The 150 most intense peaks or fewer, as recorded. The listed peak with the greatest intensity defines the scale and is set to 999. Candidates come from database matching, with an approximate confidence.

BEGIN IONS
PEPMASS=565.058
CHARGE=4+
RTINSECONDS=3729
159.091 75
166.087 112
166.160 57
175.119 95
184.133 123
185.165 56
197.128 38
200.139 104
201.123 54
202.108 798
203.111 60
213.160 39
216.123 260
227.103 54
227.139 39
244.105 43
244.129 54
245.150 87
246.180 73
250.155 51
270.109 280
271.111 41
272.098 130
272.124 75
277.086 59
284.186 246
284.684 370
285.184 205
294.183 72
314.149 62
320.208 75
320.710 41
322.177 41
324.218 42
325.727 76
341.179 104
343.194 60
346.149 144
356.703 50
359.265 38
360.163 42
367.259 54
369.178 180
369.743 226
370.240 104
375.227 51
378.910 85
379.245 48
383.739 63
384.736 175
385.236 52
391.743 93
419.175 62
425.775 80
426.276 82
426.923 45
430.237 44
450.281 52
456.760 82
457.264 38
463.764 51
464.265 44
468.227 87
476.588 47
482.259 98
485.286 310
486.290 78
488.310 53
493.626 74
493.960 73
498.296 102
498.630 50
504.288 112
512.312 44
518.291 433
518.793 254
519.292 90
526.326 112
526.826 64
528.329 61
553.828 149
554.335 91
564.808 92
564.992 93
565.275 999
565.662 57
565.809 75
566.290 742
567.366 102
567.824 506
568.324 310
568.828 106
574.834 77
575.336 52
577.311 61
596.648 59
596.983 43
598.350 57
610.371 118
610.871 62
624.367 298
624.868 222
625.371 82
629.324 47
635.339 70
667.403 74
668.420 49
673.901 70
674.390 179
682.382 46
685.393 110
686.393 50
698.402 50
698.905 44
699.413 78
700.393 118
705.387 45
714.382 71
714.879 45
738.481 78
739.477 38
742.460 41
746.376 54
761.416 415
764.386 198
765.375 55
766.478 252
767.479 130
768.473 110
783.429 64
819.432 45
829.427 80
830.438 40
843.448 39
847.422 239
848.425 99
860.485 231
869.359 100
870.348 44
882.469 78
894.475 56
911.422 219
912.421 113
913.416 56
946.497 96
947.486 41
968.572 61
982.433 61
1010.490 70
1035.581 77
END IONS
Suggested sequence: WRKPVVPGDVLVM[Oxidation]EM[Oxidation]ELVK [almost certain, 99%]
PTMs: oxidation on M13 and oxidation on M15
Formula: C102H169N25O28S2
Protein: Beta-hydroxyacyl-ACP dehydratase (Esi_0309_0028, D7FWP0)
Measured neutral mass: 2256.203 Da
Residues whose order the peaks leave open: W1-V5, P7-D9, V18-K19
Interpreted peaks: imm(W) 159.091, b3-18^2 227.139, y2 246.180, internal-PGD 270.109, internal-PGD M+1 271.111, internal-GDV 272.124, y3 359.265, internal-VPGD 369.178, b6-17^2 375.227, b6^2 383.739, internal-PGDVL 482.259, y4 488.310, b9^2 518.291, b9^2 M+1 518.793, b9^2 M+2 519.292, b10^2 567.824, b10^2 M+1 568.324, b10^2 M+2 568.828, b11^2 624.367, b11^2 M+1 624.868, b11^2 M+2 625.371, y5 635.339, b5 667.403, b12^2 673.901, a6 738.481, y13^2 746.376, y6 764.386, b6 766.478, b6 M+1 767.479, y7-64 847.422, y7-64 M+1 848.425, y7 911.422, y7 M+1 912.421, y7 M+2 913.416, y8-64 946.497, y8 1010.490, b9 1035.581

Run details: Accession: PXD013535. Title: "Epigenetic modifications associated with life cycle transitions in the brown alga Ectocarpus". The sample was taken from Ectocarpus siliculosus. Enzyme used for proteolysis: trypsin. Measured on Q Exactive HF-X (HCD).